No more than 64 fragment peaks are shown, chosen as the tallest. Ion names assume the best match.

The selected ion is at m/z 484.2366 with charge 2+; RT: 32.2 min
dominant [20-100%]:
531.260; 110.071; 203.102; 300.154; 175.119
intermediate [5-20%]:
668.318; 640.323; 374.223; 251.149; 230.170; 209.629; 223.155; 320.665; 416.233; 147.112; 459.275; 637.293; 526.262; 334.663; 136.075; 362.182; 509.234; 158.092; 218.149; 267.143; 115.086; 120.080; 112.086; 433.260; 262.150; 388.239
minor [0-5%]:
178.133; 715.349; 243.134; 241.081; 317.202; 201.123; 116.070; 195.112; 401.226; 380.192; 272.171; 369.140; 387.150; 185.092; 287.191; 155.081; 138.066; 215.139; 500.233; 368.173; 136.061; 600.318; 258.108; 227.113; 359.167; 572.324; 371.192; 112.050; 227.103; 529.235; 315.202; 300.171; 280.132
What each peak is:
ion	m/z
y2	203.102
y3	300.154
b1	287.191
b2	416.233
b3	531.260
b4	668.318
b4 2+	334.663
y2-H2O	185.092
a2	388.239
a4	640.323
int PP	195.112
immonium H	110.071
whole tag	230.170
Top hit: [TMT6plex]-GEDHPPS (strong)
Molecular formula: C38[13C]4H63N10[15N]O15 | Calculated mass: 966.4610 Da | Mass error: -2.4 ppm | Matched intensity: 55% | Backbone bonds with an ion: 5 of 6 | Source protein: Mediator of RNA polymerase II transcription subunit 10 (MED10, Q9BTT4) | Residues: 129-135 | Observed mass: 966.459 Da

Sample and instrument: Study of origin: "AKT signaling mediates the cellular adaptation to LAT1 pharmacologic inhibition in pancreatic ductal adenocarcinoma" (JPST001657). The sample comes from Homo sapiens. Cleaved with trypsin. Measured on Q Exactive.